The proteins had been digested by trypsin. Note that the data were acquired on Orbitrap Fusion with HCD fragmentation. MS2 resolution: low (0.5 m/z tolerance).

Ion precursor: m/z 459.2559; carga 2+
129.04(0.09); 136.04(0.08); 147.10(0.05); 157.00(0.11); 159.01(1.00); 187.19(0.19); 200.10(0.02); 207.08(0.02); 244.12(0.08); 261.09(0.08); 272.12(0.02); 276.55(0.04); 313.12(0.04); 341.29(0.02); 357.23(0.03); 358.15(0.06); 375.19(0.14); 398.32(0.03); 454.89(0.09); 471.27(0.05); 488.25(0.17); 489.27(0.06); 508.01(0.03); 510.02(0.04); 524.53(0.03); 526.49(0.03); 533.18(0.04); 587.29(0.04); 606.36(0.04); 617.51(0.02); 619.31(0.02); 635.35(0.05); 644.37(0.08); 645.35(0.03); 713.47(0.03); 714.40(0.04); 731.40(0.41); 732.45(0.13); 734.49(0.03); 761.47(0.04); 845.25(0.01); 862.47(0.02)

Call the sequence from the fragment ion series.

Given a precursor m/z of 459.2559 and a charge of 2+, the neutral mass equals 916.497 Da.

y ladder, read from the C-terminal end, beginning with water plus a proton (19.018):
y1 147.10: +128.08 = K/Q
y ion 261.09: +113.99 = possibly N, or G + G
y ion 375.19: +114.10 = N
y ion 488.25: +113.06 = L/I
y ion 587.29: +99.04 = V
y ion 644.37: +57.08 = G
y ion 731.40: +87.03 = S
From the last y ion up to MH+: 186.10 = a gap (could be W, or A + D, or E + G, or S + V, in either order)

Partial sequence: <gap 186.10>SGVLN<gap 113.99>(K/Q). I and L are not distinguished.

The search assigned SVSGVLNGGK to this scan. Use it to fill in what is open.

The gap of 186.10 is SV, calculated 186.100.
The gap of 113.99 is GG, calculated 114.043.
Calculated mass 916.498 Da; observed 916.497 Da.

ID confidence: 0.99
Ions assigned:
159.01	a2
731.40	y8
187.19	b2
488.25	y5
375.19	y4
732.45	y8 isotope
129.04	y1-H2O
244.12	y3-NH3
261.09	y3
644.37	y7
489.27	y5 isotope
358.15	y4-NH3
471.27	y5-NH3
147.10	y1
587.29	y6
313.12	b4-H2O
645.35	y7 isotope
713.47	y8-H2O